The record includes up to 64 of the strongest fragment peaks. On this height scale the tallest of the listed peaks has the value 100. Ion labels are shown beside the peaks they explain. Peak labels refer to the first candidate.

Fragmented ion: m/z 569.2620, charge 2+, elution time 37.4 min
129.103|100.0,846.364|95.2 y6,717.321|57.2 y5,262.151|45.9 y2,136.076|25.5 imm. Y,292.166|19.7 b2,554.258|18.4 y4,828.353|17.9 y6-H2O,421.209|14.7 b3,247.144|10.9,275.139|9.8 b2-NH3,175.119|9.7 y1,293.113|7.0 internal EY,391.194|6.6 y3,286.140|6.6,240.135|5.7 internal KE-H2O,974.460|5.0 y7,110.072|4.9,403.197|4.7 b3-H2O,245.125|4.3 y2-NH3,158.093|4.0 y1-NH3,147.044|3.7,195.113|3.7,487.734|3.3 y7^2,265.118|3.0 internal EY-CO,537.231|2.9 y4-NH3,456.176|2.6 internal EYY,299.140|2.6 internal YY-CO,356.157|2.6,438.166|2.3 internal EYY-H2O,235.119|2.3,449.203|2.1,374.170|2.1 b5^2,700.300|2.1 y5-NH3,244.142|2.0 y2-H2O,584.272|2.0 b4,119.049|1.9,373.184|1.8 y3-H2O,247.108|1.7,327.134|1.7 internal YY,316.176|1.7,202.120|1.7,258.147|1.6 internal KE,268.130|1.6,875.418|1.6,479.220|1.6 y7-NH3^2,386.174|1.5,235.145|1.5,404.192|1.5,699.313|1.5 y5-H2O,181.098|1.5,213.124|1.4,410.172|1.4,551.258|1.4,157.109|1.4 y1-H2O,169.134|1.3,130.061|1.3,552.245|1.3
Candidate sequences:
1) YKEYYESR, near certain
Matched intensity: 71%
Protein: Procollagen galactosyltransferase 2 (COLGALT2, Q8IYK4)
Residues: 538-545
Organism: Homo sapiens

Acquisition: In terms of species, the sample is from Homo sapiens. Fragmentation by HCD.